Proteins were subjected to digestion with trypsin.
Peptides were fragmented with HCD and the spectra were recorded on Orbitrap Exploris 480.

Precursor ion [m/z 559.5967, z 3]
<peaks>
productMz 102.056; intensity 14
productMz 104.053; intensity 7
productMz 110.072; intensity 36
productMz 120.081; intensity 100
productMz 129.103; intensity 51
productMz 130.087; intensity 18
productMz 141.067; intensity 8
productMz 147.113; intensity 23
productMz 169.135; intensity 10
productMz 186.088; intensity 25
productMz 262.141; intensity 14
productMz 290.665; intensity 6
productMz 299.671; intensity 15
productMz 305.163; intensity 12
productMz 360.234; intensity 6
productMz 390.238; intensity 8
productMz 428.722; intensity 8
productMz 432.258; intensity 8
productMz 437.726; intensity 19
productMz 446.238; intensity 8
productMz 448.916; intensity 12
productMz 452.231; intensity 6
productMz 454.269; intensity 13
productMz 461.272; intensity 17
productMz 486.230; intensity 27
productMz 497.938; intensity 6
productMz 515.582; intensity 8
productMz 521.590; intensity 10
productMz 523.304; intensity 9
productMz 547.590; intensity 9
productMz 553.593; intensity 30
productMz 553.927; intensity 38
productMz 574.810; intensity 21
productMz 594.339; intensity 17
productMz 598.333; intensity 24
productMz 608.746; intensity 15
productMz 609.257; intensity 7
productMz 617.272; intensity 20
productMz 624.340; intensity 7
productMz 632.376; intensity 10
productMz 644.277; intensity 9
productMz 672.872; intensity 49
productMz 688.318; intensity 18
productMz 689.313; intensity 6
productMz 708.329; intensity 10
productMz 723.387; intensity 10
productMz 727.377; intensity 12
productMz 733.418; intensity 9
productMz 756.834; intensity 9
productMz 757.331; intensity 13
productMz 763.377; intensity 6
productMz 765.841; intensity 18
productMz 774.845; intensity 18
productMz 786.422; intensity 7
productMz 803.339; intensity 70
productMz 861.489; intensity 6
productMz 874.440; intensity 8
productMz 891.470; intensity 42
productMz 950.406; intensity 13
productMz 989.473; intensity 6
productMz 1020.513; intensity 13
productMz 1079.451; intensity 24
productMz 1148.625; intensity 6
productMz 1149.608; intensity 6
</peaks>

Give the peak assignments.
102.056 = imm E | 104.053 = imm M | 110.072 = imm H | 120.081 = imm F | 129.103 = y1-H2O | 130.087 = y1-NH3 | 147.113 = y1 | 262.141 = y2 | 290.665 = y5-H2O^2 | 299.671 = y5^2 | 390.238 = y3 | 428.722 = y7-H2O^2 | 437.726 = y7^2 | 461.272 = y4 | 486.230 = b4 | 553.593 = precursor-H2O^3 | 553.927 = precursor-NH3^3 | 598.333 = y5 | 617.272 = b5 | 644.277 = b11^2 | 688.318 = b6 | 708.329 = b12^2 | 727.377 = y6 | 756.834 = b13-H2O^2 | 757.331 = b13-NH3^2 | 765.841 = b13^2 | 803.339 = b7 | 874.440 = y7 | 950.406 = b8 | 989.473 = y8 | 1079.451 = b9

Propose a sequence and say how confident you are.
DRVDMADFEHAKDK
P(correct): 0.99
Also possible: -
Likely interfering peptide: GGAFPVKEPAEAYGRK/3 at m/z 559.63, with 186.088 = b3 | 360.234 = y3 | 523.304 = y4 | 594.339 = y5 | 786.422 = b8 | 891.470 = y8 | 1020.513 = y9